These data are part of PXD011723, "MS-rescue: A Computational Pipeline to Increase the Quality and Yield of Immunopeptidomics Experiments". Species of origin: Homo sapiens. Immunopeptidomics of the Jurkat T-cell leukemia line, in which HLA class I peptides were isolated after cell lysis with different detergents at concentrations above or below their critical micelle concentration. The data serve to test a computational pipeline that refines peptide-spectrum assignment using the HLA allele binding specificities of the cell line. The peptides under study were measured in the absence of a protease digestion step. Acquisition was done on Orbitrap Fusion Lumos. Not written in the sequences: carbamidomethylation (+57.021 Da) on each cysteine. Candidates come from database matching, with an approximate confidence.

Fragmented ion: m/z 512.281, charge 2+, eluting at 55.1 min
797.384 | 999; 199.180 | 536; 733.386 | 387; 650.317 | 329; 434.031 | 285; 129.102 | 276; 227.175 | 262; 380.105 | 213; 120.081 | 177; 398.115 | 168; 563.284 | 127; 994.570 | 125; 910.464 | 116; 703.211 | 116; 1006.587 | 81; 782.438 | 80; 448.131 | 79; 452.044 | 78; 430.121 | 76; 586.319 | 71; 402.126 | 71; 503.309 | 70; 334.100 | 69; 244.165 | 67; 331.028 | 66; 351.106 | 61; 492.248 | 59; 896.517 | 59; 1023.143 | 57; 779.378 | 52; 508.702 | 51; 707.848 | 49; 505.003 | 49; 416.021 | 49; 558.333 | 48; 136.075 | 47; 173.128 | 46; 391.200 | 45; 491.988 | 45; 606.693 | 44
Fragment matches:
Imm-F 120.081
y1-H2O 129.102
a2 199.180
b2 227.175
y2 244.165
y3 391.200
y4 492.248
y5 563.284
y6-CH4SO 586.319
y6 650.317
y7-CH4SO 733.386
y7-H2O 779.378
y7 797.384
y8 910.464
First choice: LLFSATM[Oxidation]PK
How sure: 99%
Close rivals: none in contention
Modified residues: oxidation on M7 | Formula: C47H78N10O13S | Calculated mass: 1022.5471 Da | Backbone bonds with an ion: 7 of 8 | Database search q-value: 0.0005 | Taxon: Homo sapiens | Neutral mass: 1022.547 Da | Order not shown by the fragments: P8-K9